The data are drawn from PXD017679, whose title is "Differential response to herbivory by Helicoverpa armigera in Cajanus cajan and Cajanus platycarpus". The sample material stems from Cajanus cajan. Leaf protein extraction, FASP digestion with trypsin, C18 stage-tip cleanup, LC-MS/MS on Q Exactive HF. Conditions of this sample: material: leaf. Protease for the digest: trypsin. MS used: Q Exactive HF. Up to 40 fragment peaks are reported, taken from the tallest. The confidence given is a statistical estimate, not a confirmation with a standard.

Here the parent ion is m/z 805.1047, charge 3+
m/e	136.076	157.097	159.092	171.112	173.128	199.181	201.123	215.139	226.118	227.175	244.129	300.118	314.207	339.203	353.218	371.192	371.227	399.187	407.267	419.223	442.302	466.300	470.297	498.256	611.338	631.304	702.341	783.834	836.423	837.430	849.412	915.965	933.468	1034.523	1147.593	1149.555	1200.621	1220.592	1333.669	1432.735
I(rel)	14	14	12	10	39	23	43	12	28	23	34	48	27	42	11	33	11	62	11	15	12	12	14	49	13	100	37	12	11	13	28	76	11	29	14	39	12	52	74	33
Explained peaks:
y4+	419.223
y6+	631.304
y7+	702.341
y8+	849.412
y9+	1034.523
y10+	1149.555
y11+	1220.592
y12+	1333.669
y13+	1432.735
y17++	915.965
b2+	157.097
b3+	244.129
b5+	470.297
b3-H2O+	226.118
b4-H2O+	339.203
a5+	442.302
int(SL-CO)	173.128
int(LL-CO)	199.181
int(SL)	201.123
int(LL)	227.175
int(PSD)	300.118
int(SLL)	314.207
int(PSDV)	399.187
int(PSDVV)	498.256
int(PSDVVI)	611.338
Candidate peptides:
1) GVSLLLPSDVVIADK(+57.02)FAPDANSK, 90%
Modifications: carbamidomethylation on K15
Monoisotopic mass: 2412.2900 Da
Error: +0.9 ppm
Explained intensity: 83%
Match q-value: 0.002
Order not shown by the fragments: G1-V2, P7-V10, P18-D19, A20-K23